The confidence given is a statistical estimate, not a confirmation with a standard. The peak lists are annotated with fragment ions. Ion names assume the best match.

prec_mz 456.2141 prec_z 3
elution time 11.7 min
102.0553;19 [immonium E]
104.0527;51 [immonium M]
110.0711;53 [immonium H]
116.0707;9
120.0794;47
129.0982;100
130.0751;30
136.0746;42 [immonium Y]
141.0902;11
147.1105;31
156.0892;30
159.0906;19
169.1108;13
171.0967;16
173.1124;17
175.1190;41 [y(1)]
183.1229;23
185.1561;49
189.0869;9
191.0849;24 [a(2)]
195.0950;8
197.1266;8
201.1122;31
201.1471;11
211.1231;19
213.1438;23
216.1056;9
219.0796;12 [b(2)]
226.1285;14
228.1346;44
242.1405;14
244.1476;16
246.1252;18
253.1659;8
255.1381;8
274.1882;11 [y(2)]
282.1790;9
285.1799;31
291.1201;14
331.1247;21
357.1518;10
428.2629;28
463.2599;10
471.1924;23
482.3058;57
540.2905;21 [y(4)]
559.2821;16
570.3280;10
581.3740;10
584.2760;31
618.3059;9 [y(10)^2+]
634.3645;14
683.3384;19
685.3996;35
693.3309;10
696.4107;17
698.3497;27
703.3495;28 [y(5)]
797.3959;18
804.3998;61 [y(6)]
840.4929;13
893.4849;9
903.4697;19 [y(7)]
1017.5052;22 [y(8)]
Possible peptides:
  MSMNVTYHEVR - 99%
Modifications: none | Chemical formula: C57H91N17O18S2 | Precursor error: +2.6 ppm | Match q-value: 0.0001 | Observed mass: 1365.620 Da | Residues the ladder does not order: H8-E9

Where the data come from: Peptides were produced with trypsin as the protease.